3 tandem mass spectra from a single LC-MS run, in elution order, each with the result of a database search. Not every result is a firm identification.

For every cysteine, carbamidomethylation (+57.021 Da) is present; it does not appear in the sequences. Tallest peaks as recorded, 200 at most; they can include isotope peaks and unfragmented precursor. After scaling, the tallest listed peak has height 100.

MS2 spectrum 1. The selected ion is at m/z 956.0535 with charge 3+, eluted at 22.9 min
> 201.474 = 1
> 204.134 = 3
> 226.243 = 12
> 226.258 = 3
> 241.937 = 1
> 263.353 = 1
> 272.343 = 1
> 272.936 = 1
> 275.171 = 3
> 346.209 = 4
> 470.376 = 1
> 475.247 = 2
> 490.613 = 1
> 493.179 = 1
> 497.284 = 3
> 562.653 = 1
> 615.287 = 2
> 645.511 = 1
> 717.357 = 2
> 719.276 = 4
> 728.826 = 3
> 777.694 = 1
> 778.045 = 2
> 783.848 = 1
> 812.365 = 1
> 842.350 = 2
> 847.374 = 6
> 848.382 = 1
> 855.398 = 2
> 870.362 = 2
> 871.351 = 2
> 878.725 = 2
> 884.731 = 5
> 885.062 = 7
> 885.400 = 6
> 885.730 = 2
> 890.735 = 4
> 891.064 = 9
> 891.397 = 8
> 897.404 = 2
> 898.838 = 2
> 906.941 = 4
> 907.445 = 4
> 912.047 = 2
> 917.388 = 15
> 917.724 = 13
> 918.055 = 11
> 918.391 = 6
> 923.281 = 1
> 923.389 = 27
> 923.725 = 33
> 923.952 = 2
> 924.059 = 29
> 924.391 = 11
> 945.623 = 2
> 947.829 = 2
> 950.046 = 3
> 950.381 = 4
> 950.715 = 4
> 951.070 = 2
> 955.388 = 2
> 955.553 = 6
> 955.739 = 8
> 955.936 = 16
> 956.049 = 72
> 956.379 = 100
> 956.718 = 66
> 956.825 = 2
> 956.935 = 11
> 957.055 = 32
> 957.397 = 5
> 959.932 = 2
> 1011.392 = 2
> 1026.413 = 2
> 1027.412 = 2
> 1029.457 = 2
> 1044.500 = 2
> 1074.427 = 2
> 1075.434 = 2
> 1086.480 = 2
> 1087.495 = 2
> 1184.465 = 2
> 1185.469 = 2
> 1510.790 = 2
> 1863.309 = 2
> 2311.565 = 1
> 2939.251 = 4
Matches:
1. KGSCGNDKPVGESS[Phospho]AGAGGEGS[Phospho]GGGAEAAGK - tentative, 45%
2. KGSCGNDKPVGES[Phospho]SAGAGGEGS[Phospho]GGGAEAAGK - tentative, 40%
Annotation for the leading candidate: 204.13 is y2; 275.17 is y3; 346.21 is y4; 475.25 is y5; 717.36 is y9; 1184.47 is y14; 1074.43 is y24(2+); 719.28 is b7; 847.37 is b8; 615.29 is b12(2+); 870.36 is b18(2+); 1029.46 is y13-H3PO4; 1086.48 is y14-H3PO4; 728.83 is b15-H3PO4(2+); 1026.41 is b22-H3PO4(2+); 923.39 is prec-H3PO4(3+); 950.05 is prec-H2O(3+); 956.05 is prec(3+); 848.38 is b8 M+1; 923.73 is prec-H3PO4(3+) M+1; 924.06 is prec-H3PO4(3+) M+2; 924.39 is prec-H3PO4(3+) M+3; 950.38 is prec-H2O(3+) M+1; 950.72 is prec-H2O(3+) M+2; 956.38 is prec(3+) M+1; 956.72 is prec(3+) M+2; 957.06 is prec(3+) M+3; 1185.47 is y14 M+1

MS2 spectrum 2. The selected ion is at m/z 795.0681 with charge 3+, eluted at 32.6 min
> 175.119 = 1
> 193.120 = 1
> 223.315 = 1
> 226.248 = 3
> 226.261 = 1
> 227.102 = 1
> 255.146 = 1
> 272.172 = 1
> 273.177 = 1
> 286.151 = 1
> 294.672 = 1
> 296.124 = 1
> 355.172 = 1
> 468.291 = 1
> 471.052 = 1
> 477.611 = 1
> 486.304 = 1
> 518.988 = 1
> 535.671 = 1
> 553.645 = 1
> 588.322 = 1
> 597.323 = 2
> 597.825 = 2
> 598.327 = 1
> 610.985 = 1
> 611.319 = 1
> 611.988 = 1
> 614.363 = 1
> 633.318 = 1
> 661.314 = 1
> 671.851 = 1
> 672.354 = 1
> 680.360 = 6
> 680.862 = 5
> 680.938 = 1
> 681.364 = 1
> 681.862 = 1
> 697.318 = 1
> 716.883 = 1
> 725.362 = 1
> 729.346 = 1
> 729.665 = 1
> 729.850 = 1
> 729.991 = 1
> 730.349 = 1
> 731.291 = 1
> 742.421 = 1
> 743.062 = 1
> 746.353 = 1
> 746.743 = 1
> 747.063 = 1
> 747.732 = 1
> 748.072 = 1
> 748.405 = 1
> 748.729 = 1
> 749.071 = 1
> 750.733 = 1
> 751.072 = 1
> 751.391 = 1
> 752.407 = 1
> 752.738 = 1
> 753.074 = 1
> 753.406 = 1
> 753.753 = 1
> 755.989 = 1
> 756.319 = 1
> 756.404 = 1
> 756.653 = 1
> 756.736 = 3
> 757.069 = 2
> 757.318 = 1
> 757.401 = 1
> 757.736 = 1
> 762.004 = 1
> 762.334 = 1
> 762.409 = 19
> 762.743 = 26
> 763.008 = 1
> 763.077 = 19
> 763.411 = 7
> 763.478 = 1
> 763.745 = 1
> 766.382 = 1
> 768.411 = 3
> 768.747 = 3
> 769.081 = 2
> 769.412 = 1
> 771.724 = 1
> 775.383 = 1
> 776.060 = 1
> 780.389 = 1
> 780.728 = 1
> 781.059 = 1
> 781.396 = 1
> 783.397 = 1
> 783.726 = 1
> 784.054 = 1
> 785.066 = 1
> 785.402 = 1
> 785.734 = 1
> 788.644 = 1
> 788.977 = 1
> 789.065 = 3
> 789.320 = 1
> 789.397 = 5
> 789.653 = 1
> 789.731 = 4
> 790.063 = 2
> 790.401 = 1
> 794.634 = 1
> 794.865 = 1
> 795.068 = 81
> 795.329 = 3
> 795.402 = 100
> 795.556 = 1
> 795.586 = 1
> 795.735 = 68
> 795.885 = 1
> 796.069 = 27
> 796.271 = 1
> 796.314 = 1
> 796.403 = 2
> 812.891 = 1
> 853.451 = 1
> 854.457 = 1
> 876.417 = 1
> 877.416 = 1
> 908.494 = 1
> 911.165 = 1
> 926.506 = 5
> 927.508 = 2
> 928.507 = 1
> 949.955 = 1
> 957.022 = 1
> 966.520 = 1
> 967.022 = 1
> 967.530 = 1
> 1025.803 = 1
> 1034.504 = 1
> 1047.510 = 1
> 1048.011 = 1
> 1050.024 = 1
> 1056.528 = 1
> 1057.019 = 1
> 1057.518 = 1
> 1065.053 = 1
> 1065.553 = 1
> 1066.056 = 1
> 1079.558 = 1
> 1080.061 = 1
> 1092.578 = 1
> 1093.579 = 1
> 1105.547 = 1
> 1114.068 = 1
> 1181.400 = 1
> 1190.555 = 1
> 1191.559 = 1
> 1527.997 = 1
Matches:
1. RESPSPAKPSRPS[Phospho]PSQQTIPR - good, 90%
PTMs: phosphorylation on S13; Chemical formula: C97H164N33O35P; Theoretical neutral mass: 2382.1805 Da; Explained intensity: 89%; Bonds covered: 10 of 20; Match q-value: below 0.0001
Annotation: 175.12 is y1; 272.17 is y2; 486.30 is y4; 614.36 is y5; 742.42 is y6; 926.51 is y8; 1190.56 is y10; 286.15 is b2; 725.36 is b7; 853.45 is b8; 597.32 is b11(2+); 729.35 is b13(2+); 1056.53 is b19(2+); 255.15 is y2-NH3; 468.29 is y4-H2O; 908.49 is y8-H2O; 1092.58 is y10-H3PO4; 716.88 is y13-H3PO4(2+); 957.02 is y18-H3PO4(2+); 1065.05 is y20-H3PO4(2+); 1105.55 is y20-NH3(2+); 355.17 is b3-H2O; 588.32 is b11-H2O(2+); 680.36 is b13-H3PO4(2+); 876.42 is b16-H2O(2+); 1047.51 is b19-H2O(2+); 762.41 is prec-H3PO4(3+); 789.07 is prec-H2O(3+); 789.40 is prec-NH3(3+); 795.07 is prec(3+); 273.18 is y2 M+1; 597.83 is b11(2+) M+1; 598.33 is b11(2+) M+2; 680.86 is b13-H3PO4(2+) M+1; 681.36 is b13-H3PO4(2+) M+2; 681.86 is b13-H3PO4(2+) M+3; 729.85 is b13(2+) M+1; 730.35 is b13(2+) M+2; 762.74 is prec-H3PO4(3+) M+1; 763.08 is prec-H3PO4(3+) M+2; 763.41 is prec-H3PO4(3+) M+3; 789.73 is prec-NH3(3+) M+1; 790.06 is prec-NH3(3+) M+2; 790.40 is prec-NH3(3+) M+3; 795.40 is prec(3+) M+1; 795.74 is prec(3+) M+2; 796.07 is prec(3+) M+3; 854.46 is b8 M+1; 927.51 is y8 M+1; 928.51 is y8 M+2; 1048.01 is b19-H2O(2+) M+1; 1065.55 is y20-H3PO4(2+) M+1; 1066.06 is y20-H3PO4(2+) M+2; 1093.58 is y10-H3PO4 M+1; 1191.56 is y10 M+1

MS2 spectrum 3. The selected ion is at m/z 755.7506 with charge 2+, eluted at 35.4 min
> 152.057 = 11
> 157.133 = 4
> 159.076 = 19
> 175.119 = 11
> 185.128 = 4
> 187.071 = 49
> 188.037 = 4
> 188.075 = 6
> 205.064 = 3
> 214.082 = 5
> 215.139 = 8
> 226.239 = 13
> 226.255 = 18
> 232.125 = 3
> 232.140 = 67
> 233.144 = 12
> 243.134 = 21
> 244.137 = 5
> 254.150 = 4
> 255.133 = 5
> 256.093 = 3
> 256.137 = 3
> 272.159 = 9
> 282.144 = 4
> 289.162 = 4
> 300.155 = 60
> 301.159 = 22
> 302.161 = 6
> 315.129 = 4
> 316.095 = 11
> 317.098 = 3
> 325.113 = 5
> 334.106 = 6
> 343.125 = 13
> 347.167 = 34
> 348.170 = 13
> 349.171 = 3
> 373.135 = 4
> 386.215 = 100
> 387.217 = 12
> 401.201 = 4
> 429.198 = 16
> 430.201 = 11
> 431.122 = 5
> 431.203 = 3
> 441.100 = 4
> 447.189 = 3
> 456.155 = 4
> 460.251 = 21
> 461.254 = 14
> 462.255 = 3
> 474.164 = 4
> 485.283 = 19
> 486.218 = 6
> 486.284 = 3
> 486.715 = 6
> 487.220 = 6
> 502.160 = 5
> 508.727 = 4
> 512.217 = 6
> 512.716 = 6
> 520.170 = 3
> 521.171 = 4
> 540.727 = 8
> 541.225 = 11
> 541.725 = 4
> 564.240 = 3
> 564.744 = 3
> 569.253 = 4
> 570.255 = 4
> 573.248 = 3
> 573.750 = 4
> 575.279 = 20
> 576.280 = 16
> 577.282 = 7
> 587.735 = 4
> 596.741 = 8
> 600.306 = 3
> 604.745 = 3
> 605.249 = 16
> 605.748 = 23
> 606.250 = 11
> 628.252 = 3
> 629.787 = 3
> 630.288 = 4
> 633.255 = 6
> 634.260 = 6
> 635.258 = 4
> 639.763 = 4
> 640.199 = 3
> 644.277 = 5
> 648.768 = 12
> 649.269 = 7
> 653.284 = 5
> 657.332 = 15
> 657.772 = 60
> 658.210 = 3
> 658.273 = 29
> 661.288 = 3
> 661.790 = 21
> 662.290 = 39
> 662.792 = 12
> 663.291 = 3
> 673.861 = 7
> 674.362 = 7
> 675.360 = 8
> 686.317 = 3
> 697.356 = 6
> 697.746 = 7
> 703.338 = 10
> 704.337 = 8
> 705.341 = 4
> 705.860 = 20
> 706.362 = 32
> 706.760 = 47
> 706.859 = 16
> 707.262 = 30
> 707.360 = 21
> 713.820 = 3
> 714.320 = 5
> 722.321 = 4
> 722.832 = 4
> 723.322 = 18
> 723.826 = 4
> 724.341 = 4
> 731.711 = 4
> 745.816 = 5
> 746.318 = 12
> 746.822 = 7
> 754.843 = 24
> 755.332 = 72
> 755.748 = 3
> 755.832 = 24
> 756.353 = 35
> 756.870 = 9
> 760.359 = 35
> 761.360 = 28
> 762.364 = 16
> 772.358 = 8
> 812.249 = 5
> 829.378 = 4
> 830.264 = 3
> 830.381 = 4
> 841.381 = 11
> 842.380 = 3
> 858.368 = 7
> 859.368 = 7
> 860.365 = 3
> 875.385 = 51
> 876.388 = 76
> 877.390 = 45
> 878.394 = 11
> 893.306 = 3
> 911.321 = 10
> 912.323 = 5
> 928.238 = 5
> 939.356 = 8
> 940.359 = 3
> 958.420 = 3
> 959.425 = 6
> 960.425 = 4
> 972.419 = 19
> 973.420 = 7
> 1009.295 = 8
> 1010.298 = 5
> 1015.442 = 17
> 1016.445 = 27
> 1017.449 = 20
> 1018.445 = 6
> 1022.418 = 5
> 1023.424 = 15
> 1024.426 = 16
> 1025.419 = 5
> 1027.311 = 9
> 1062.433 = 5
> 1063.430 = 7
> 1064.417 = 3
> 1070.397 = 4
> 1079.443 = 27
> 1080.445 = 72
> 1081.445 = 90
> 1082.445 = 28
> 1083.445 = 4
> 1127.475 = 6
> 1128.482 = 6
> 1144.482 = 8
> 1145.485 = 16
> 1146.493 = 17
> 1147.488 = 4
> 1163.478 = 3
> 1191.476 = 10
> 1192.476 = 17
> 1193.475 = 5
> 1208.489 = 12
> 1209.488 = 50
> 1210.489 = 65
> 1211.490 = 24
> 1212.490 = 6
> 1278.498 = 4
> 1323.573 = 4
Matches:
1. S[Phospho]SGEMS[Phospho]DGDVPGGR - tentative, 60%
2. SS[Phospho]GEMS[Phospho]DGDVPGGR - tentative, 40%
Annotation for the leading candidate: 175.12 is y1; 232.14 is y2; 289.16 is y3; 386.22 is y4; 485.28 is y5; 600.31 is y6; 657.33 is y7; 772.36 is y8; 939.36 is y9; 1070.40 is y10; 441.10 is b4; 841.38 is y9-H3PO4; 972.42 is y10-H3PO4; 214.08 is b3-H3PO4; 343.13 is b4-H3PO4; 474.16 is b5-H3PO4; 928.24 is b9-H3PO4; 1027.31 is b10-H3PO4; 706.76 is prec-H3PO4(2+); 755.75 is prec(2+); 233.14 is y2 M+1; 387.22 is y4 M+1; 486.28 is y5 M+1; 707.26 is prec-H3PO4(2+) M+1; 842.38 is y9-H3PO4 M+1; 940.36 is y9 M+1; 973.42 is y10-H3PO4 M+1

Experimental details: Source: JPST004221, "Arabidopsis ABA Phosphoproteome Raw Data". Organism(s): Arabidopsis thaliana. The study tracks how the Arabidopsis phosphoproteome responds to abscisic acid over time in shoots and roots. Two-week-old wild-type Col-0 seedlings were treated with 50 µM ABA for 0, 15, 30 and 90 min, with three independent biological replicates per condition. Sample conditions: strain: Col-0; genotype: wild type; material: shoot; treatment: abscisic acid (ABA); dose: 50 µM; time: 90 min; extract: phosphopeptide enrichment (HAMMOC). Enzyme: trypsin. Which instrument and fragmentation? Q Exactive and HCD.